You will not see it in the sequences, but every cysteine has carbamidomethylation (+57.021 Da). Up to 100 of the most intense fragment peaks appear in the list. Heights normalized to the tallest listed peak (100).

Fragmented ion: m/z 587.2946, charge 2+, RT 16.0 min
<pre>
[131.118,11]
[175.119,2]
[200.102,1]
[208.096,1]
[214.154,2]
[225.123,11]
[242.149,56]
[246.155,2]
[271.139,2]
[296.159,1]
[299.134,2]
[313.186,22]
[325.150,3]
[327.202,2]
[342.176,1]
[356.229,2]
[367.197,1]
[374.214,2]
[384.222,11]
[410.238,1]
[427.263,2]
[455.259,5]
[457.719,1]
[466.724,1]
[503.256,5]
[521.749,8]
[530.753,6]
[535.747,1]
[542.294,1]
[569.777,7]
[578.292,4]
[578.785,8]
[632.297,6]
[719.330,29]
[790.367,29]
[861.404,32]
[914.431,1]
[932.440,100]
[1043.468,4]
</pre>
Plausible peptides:
* LQAAASEEQAR | almost certain
Modified residues: none
Monoisotopic mass: 1172.5786 Da
Error: -3.3 ppm
Share of listed intensity explained: 93%
Bonds covered: 10 of 10
Annotated peaks:
175.12 y1
246.16 y2
374.21 y3
503.26 y4
632.30 y5
719.33 y6
790.37 y7
861.40 y8
932.44 y9
466.72 y9++
530.75 y10++
242.15 b2
313.19 b3
384.22 b4
455.26 b5
542.29 b6
914.43 y9-H2O
457.72 y9-H2O++
1043.47 y10-NH3
521.75 y10-H2O++
225.12 b2-NH3
296.16 b3-NH3
367.20 b4-NH3
214.15 a2
356.23 a4
427.26 a5
578.29 p-H2O++
578.79 p-NH3++
200.10 int. QA
271.14 int. QAA
342.18 int. QAAA

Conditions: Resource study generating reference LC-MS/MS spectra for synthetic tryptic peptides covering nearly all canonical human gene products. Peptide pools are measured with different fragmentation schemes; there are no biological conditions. Sample details: run type: standard. Fragmentation type: HCD. Source: synthetic peptides.